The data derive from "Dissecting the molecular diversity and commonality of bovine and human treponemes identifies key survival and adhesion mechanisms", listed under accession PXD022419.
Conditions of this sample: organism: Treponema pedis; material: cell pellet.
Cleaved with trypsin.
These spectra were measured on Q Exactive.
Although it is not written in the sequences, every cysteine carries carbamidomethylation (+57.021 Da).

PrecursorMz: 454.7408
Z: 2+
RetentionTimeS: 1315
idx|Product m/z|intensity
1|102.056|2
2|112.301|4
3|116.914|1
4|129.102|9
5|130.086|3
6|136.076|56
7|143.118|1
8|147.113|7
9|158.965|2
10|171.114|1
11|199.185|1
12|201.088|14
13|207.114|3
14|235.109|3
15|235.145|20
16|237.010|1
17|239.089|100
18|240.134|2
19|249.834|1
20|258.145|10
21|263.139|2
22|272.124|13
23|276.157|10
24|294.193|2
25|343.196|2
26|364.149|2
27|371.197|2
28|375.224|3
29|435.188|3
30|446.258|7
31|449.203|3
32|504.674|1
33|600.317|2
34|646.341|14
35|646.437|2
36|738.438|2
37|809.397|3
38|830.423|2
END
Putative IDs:
1. VYAEAVEK, almost certain, 99%
Chemical formula: C41H65N9O14 | Explained intensity: 59% | Bond coverage: 6 of 7 | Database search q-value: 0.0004 | Measured neutral mass: 907.467 Da | Order not shown by the fragments: A3-E4
Labelled peaks: Imm-E at 102.056, y1-H2O at 129.102, y1-NH3 at 130.086, Imm-Y at 136.076, int AV-CO at 143.118, y1 at 147.113, int AV at 171.114, int AE at 201.088, int YA-CO at 207.114, int YA at 235.109, a2 at 235.145, y2-H2O at 258.145, b2 at 263.139, int AEA at 272.124, y2 at 276.157, int YAE at 364.149, y3 at 375.224, int YAEA at 435.188, y4 at 446.258, y6 at 646.341, y7 at 809.397